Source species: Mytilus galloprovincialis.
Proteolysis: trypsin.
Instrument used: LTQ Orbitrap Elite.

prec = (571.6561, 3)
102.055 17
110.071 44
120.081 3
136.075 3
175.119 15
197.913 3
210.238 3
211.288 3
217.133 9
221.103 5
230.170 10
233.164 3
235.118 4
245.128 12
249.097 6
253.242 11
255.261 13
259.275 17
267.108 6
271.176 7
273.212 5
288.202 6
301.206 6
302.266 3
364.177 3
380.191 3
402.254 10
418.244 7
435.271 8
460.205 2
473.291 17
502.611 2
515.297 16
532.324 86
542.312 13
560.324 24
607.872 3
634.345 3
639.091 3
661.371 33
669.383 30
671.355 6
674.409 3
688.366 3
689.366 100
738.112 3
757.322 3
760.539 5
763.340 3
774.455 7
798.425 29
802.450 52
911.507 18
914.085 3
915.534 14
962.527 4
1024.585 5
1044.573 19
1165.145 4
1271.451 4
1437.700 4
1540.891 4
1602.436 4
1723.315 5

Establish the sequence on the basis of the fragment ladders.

The precursor m/z of 571.6561 at charge 3+ translates to a neutral mass of 1711.946 Da.

y series read C-terminus first; origin at water plus a proton (19.018):
y1 175.119: +156.101 = R
y2 288.202: +113.083 = L/I
y3 435.271: +147.069 = F
y4 532.324: +97.053 = P
y5 669.383: +137.059 = H
y6 798.425: +129.042 = E
y7 911.507: +113.082 = L/I
y8 1024.585: +113.078 = L/I
MH+ exceeds the last y ion by 688.37, corresponding to an unassigned stretch

Beginning at a proton (1.007), read the b ions from the N-terminus:
b1 301.206: +300.199 = A with the terminal +229.16
b2 402.254: +101.048 = T
b3 473.291: +71.037 = A
b4 560.324: +87.033 = S
b5 689.366: +129.042 = E
b6 802.450: +113.084 = L/I
b7 915.534: +113.084 = L/I
b8 1044.573: +129.039 = E

The match is [TMT6plex]-ATASELLEHPFLR (calculated mass 1711.946 Da). Caveat: nothing in these steps tells L from I.

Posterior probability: 0.99
Fragment matches: Imm-E at 102.055 | Imm-H at 110.071 | Imm-F at 120.081 | y1 at 175.119 | internal PF-CO at 217.133 | tag ion at 230.170 | internal HP at 235.118 | internal PF at 245.128 | internal EH-H2O at 249.097 | internal EH at 267.108 | y2-NH3 at 271.176 | a1 at 273.212 | y2 at 288.202 | b1 at 301.206 | internal LEH at 380.191 | b2 at 402.254 | y3-NH3 at 418.244 | y3 at 435.271 | b3 at 473.291 | y4-NH3 at 515.297 | y4 at 532.324 | b4-H2O at 542.312 | b4 at 560.324 | a5 at 661.371 | y5 at 669.383 | b5-H2O at 671.355 | b5 at 689.366 | a6 at 774.455 | y6 at 798.425 | b6 at 802.450 | y7 at 911.507 | b7 at 915.534 | y8 at 1024.585 | b8 at 1044.573